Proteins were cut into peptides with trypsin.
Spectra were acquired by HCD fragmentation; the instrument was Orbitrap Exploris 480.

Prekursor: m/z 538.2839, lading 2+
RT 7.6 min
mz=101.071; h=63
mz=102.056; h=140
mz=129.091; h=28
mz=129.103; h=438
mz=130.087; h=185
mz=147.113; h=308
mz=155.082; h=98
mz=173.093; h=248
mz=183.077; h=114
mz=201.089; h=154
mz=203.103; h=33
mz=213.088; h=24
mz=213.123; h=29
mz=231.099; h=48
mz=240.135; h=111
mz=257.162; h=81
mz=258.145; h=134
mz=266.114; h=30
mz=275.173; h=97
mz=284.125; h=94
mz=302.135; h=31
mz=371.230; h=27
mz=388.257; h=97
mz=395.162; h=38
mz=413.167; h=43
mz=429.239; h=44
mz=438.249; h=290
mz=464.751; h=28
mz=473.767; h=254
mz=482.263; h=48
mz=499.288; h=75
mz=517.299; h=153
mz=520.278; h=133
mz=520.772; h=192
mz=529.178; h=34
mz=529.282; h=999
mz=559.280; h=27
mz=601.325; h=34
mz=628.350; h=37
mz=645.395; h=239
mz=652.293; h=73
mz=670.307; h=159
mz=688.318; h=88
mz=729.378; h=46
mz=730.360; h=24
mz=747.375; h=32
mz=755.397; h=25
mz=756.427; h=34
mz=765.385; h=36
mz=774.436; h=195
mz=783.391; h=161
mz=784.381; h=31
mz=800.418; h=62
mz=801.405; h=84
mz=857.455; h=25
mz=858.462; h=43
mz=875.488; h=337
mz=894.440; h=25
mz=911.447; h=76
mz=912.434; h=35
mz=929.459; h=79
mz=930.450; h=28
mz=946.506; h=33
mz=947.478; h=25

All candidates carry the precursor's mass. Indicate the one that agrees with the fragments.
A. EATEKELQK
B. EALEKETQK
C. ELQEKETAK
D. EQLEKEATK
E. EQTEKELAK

Candidate A.

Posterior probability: 0.90
Identified fragments: 101.071 [Q immonium], 102.056 [a1+], 129.103 [y1-H2O+], 130.087 [y1-NH3+], 147.113 [y1+], 173.093 [a2+], 183.077 [b2-H2O+], 201.089 [b2+], 203.103 [TE-CO internal], 213.088 [TE-H2O internal], 231.099 [TE internal], 257.162 [y2-H2O+], 258.145 [y2-NH3+], 275.173 [y2+], 284.125 [b3-H2O+], 302.135 [b3+], 371.230 [y3-NH3+], 388.257 [y3+], 413.167 [b4-H2O+], 429.239 [y7-H2O++], 438.249 [y7++], 473.767 [y8++], 499.288 [y4-H2O+], 517.299 [y4+], 529.282 [p-H2O++], 559.280 [b5+], 645.395 [y5+], 670.307 [b6-H2O+], 688.318 [b6+], 756.427 [y6-H2O+], 774.436 [y6+], 783.391 [b7-H2O+], 784.381 [b7-NH3+], 801.405 [b7+], 858.462 [y7-NH3+], 875.488 [y7+], 911.447 [b8-H2O+], 912.434 [b8-NH3+], 929.459 [b8+]